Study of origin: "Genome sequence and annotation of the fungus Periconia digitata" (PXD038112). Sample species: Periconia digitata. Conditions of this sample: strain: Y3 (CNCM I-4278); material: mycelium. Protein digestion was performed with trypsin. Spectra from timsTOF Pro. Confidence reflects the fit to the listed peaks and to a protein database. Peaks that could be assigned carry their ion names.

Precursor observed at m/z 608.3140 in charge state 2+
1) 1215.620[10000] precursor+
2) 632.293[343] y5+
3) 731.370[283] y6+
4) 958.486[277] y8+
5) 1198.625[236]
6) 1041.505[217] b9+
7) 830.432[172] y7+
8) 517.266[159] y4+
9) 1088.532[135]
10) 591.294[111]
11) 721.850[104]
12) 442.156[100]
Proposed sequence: KEQVVDNIDR
P(correct): 90%
Modified residues: none
Molecular formula: C50H86N16O19
Error: -9.9 ppm
Cleavages seen: 6 of 9
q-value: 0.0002
Taxon: Periconia digitata
Observed mass: 1214.613 Da